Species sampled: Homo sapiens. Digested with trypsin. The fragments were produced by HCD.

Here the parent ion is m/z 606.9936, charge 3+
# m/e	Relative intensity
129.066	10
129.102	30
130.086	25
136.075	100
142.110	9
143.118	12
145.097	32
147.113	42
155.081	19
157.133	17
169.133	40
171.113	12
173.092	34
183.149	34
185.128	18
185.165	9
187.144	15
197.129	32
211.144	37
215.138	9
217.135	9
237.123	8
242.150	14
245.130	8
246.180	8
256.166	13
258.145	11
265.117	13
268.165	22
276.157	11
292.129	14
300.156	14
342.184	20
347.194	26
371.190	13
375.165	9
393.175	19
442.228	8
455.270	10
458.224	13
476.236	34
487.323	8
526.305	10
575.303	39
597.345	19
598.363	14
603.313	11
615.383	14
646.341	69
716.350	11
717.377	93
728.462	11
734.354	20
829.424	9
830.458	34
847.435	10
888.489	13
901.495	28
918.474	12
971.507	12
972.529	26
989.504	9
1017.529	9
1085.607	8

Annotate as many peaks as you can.
129.066 -> b2, 129.102 -> y1-H2O, 130.086 -> y1-NH3, 136.075 -> imm Y, 143.118 -> int. AV-CO, 147.113 -> y1, 157.133 -> int. LA-CO, 171.113 -> int. AV, 183.149 -> int. PI-CO, 185.128 -> int. LA, 211.144 -> int. PI, 217.135 -> int. IM-CO, 237.123 -> int. YT-CO, 242.150 -> int. AAV, 245.130 -> int. IM, 256.166 -> int. LAA, 258.145 -> y2-H2O, 265.117 -> int. YT, 276.157 -> y2, 292.129 -> b3, 300.156 -> int. AVE, 342.184 -> int. PIM, 347.194 -> y3, 371.190 -> int. AAVE, 375.165 -> b4-H2O, 393.175 -> b4, 455.270 -> int. PIML, 458.224 -> y4-H2O, 476.236 -> y4, 526.305 -> int. PIMLA, 575.303 -> y5, 597.345 -> int. PIMLAA, 603.313 -> b6, 646.341 -> y6, 716.350 -> b7-H2O, 717.377 -> y7, 734.354 -> b7, 829.424 -> b8-H2O, 830.458 -> y8, 847.435 -> b8, 901.495 -> y9, 918.474 -> b9, 971.507 -> b10-H2O, 972.529 -> y10, 989.504 -> b10, 1085.607 -> y11

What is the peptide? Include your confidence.
AGYTPIMLAALAAVEAEK
ID confidence: 99%

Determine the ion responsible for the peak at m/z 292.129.
m/z 292.129, ion b3, the first 3 residues (AGY), charge 1+.